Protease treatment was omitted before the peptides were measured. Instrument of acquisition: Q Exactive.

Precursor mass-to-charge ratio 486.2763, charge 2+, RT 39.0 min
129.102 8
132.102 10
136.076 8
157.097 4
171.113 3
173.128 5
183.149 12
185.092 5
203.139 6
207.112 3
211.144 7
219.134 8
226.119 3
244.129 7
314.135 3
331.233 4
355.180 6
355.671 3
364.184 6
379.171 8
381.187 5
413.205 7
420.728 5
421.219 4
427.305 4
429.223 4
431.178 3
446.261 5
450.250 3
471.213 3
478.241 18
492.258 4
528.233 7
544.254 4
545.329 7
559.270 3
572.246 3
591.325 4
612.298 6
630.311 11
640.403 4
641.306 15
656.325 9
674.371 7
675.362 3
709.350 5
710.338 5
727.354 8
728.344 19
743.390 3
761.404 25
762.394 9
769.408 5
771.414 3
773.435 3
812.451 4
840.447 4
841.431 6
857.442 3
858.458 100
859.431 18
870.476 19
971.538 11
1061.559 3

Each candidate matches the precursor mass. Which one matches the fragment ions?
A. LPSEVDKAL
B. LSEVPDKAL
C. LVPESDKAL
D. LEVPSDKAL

A fits best. b and y ions matched: 12 for A, 10 for B, 9 for C and 9 for D.

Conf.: very strong, 99%
Ion assignments: y1 132.102; y2 203.139; y3 331.233; y4 446.261; y5 545.329; y6 674.371; y7 761.404; y8 858.458; b2 211.144; b7 769.408; b8 840.447; b8^2+ 420.728; y7-H2O 743.390; y8-NH3 841.431; y8-NH3^2+ 421.219; a2 183.149; a8 812.451; precursor 971.538; int PS-CO 157.097; int PS 185.092; int DK 244.129; int PSE 314.135; int PSEV 413.205; int SEVD 431.178; int PSEVD 528.233; int PSEVDK 656.325